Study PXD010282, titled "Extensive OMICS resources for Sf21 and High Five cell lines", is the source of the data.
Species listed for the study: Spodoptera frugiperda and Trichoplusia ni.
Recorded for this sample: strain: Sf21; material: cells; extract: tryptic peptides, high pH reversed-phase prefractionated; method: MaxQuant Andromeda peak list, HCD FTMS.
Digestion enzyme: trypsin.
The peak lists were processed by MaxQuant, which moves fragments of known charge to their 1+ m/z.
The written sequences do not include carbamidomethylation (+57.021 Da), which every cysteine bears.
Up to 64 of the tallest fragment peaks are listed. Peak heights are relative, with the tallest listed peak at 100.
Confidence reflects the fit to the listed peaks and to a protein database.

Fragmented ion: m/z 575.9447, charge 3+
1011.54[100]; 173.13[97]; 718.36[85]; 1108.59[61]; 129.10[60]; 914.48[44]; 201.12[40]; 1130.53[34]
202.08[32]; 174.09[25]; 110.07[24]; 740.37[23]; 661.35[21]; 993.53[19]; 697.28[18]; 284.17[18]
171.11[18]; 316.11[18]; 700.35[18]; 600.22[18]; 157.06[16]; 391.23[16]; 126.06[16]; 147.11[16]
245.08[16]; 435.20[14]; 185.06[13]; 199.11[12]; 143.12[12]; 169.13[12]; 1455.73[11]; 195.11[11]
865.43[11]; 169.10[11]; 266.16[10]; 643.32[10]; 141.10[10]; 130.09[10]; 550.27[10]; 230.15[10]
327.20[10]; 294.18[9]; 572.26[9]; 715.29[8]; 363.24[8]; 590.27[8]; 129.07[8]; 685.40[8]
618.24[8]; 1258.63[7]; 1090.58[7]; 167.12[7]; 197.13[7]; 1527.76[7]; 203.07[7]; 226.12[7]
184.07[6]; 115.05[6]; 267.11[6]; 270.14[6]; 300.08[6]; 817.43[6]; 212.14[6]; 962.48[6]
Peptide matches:
#1 NSDEATPPPVPAHEHK: 0.99
Modified residues: none; Source protein: eIF-4F 25 kDa subunit (LOC118269524, A0A2H1VPE5); Organism: Spodoptera frugiperda; Neutral mass: 1724.812 Da
Fragment matches:
1011.54[100] = y9; 173.13[97] = unknown; 718.36[85] = y6; 1108.59[61] = y10; 129.10[60] = y1-H2O; 914.48[44] = y8; 201.12[40] = unknown; 1130.53[34] = unknown
202.08[32] = b2; 174.09[25] = a2; 110.07[24] = Imm-H; 740.37[23] = unknown; 661.35[21] = unknown; 993.53[19] = y9-H2O; 697.28[18] = b7-H2O; 284.17[18] = y2
171.11[18] = int(TP-CO); 316.11[18] = unknown; 700.35[18] = y6-H2O; 600.22[18] = b6-H2O; 157.06[16] = unknown; 391.23[16] = int(PPPV); 126.06[16] = unknown; 147.11[16] = y1
245.08[16] = int(DE); 435.20[14] = int(PAHE); 185.06[13] = b2-NH3; 199.11[12] = int(TP); 143.12[12] = unknown; 169.13[12] = int(PV-CO); 1455.73[11] = unknown; 195.11[11] = int(PP)
865.43[11] = unknown; 169.10[11] = int(PA); 266.16[10] = y2-H2O; 643.32[10] = unknown; 141.10[10] = int(PA-CO); 130.09[10] = y1-NH3; 550.27[10] = y4; 230.15[10] = unknown
327.20[10] = unknown; 294.18[9] = int(PPV); 572.26[9] = int(PAHEH); 715.29[8] = b7; 363.24[8] = unknown; 590.27[8] = unknown; 129.07[8] = unknown; 685.40[8] = unknown
618.24[8] = b6; 1258.63[7] = unknown; 1090.58[7] = y10-H2O; 167.12[7] = int(PP-CO); 197.13[7] = int(PV); 1527.76[7] = unknown; 203.07[7] = int(SD); 226.12[7] = unknown
184.07[6] = b2-H2O; 115.05[6] = unknown; 267.11[6] = int(HE); 270.14[6] = int(ATP); 300.08[6] = b3-NH3; 817.43[6] = y7; 212.14[6] = unknown; 962.48[6] = unknown